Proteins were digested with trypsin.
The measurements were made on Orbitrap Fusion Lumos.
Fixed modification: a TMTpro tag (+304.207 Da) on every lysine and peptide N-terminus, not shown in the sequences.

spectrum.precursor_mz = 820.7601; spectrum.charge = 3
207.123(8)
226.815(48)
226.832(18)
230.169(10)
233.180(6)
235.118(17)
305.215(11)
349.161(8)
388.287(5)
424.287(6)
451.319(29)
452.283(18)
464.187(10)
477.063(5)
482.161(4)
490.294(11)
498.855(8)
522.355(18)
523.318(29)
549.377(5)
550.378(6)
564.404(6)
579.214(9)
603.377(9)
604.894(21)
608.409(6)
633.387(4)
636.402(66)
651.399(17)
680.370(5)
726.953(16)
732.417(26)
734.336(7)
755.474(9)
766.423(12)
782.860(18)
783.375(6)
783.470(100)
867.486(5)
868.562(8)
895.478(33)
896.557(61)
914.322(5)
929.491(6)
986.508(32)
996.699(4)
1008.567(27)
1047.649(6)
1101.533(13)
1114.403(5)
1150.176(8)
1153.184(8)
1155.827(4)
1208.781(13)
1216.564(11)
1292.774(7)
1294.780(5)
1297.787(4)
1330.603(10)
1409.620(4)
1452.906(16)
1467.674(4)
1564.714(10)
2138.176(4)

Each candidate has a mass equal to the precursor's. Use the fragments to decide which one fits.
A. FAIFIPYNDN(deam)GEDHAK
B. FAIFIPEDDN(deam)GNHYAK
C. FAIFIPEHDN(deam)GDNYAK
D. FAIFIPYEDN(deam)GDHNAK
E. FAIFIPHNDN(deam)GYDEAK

Best fit: E

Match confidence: almost certain, 99%
Explained peaks:
451.319: y1 +K
522.355: y2 +A
651.399: y3 +E
766.423: y4 +D
929.491: y5 +Y
986.508: y6 +G
1101.533: y7 +N(deam)
1216.564: y8 +D
1330.603: y9 +N
1467.674: y10 +H
734.336: y10++
1564.714: y11 +P
782.860: y11++
452.283: b1 +F
523.318: b2 +A
636.402: b3 +I
783.470: b4 +F
896.557: b5 +I
680.370: b9++
633.387: y3-H2O
424.287: a1
608.409: a3
755.474: a4
868.562: a5
207.123: PH-CO internal
235.118: PH internal
349.161: PHN internal
464.187: PHND internal
482.161: HNDN(deam) internal
579.214: PHNDN(deam) internal
305.215: intact tag